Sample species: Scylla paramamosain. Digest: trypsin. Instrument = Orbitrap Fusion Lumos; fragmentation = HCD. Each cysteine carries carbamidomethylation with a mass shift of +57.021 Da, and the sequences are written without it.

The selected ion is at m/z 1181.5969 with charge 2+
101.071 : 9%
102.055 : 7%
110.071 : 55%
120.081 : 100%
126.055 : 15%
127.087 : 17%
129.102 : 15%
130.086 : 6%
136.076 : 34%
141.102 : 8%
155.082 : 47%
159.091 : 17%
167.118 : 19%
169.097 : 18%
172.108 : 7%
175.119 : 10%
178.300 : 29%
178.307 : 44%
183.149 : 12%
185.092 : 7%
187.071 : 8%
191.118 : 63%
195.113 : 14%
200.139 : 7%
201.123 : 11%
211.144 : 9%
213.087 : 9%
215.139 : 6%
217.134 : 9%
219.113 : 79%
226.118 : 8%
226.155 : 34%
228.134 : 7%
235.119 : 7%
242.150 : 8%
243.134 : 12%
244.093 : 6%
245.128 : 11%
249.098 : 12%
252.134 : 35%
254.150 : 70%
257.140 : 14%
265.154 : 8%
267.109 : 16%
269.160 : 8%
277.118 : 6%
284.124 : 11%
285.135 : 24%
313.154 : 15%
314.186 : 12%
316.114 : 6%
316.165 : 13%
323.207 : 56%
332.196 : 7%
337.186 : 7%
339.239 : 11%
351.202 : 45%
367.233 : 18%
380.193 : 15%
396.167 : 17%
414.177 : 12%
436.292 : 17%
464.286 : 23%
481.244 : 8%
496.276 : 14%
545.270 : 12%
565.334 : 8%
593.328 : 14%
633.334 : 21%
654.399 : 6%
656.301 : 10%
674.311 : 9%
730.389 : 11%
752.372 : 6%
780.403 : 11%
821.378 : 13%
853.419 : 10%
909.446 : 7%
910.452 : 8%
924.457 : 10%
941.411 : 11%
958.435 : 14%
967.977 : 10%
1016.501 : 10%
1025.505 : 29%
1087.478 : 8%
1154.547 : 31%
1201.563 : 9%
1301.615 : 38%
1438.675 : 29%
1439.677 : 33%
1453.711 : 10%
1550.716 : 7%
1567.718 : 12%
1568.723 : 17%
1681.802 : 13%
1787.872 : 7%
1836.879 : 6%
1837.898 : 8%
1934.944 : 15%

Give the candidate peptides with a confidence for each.
FALPPGVLEHFETATRDPAFF
Certainty: very high

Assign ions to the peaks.
120.08,F immonium
219.11,b2
254.15,internal-PGV
191.12,a2
110.07,H immonium
351.20,internal-PPGV
1301.62,y11
252.13,internal-PPG
1439.68,y12 iso1
1154.55,y10
1438.68,y12
1025.51,y9
464.29,internal-PPGVL
633.33,internal-PGVLEH
367.23,internal-PGVL
1568.72,y13 iso1
396.17,internal-EHF-18
380.19,internal-LEH
313.15,y2
496.28,internal-PGVLE
593.33,internal-PPGVLE
316.17,internal-PAF
314.19,b3-18
1567.72,y13
414.18,internal-EHF
284.12,internal-DPA
853.42,y7
924.46,y8
481.24,y4
1837.90,y16 iso1
102.06,E immonium
332.20,b3
1836.88,y16
752.37,y6

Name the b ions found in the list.
b2 and b3.

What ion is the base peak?
Peak m/z 120.081 -> F immonium: the immonium ion of phenylalanine.